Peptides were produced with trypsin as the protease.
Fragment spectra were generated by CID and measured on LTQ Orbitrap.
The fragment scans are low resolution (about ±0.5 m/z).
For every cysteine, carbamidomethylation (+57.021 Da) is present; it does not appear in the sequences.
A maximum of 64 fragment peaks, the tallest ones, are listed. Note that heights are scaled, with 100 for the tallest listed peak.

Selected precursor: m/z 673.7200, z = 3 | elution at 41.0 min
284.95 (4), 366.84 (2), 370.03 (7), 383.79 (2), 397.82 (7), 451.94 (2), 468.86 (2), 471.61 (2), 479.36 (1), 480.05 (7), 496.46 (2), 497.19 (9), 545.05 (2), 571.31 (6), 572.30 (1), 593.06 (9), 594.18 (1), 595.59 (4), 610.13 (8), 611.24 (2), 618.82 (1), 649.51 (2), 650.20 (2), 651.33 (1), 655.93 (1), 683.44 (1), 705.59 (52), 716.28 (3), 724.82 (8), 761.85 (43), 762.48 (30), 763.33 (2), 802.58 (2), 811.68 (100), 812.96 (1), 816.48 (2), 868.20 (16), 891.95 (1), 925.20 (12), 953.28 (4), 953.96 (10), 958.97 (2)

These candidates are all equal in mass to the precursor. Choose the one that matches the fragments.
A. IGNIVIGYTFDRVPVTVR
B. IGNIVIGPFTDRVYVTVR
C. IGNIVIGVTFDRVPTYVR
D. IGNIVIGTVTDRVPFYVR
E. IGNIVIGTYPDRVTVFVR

A: IGNIVIGYTFDRVPVTVR.

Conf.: firm
Annotation:
284.95,b3
370.03,a4
480.05,b5-NH3
497.19,b5
571.31,y5
572.30,y5 13C
593.06,b6-NH3
594.18,b6-NH3 13C
610.13,b6
611.24,b6 13C
705.59,y12++
724.82,b13++
761.85,y13++
811.68,y14++
868.20,y15++
925.20,y16++
953.96,y17++